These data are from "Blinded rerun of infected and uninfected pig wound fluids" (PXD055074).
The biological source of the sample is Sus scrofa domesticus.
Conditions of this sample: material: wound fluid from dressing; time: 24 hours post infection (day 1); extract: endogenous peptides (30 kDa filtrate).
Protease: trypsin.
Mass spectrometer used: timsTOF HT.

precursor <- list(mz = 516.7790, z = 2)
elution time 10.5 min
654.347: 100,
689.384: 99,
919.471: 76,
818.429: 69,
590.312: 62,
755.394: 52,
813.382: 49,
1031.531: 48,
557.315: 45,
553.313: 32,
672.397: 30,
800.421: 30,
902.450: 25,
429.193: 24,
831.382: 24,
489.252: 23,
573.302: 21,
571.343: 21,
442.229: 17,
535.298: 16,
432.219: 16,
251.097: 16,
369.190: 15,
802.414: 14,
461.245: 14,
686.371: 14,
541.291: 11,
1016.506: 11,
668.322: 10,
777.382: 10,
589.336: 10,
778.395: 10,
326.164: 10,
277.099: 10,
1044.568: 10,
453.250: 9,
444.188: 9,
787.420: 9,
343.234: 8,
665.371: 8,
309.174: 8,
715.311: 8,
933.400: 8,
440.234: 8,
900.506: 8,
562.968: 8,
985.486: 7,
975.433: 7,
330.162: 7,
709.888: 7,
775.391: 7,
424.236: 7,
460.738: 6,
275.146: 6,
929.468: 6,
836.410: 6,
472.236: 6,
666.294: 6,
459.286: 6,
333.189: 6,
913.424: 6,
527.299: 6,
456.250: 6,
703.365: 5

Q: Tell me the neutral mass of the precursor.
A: A neutral mass of 1031.543 Da follows from (m/z − 1.00728) × 2.

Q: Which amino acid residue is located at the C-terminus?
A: N, that is, asparagine.

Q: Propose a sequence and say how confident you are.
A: ITEVTKIDN - 99%

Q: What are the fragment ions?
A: 689.384 y6, 919.471 y8, 818.429 y7, 590.312 y5, 672.397 b6, 800.421 y7-H2O, 902.450 y8-NH3, 343.234 int TKI, 900.506 b8, 472.236 y4-NH3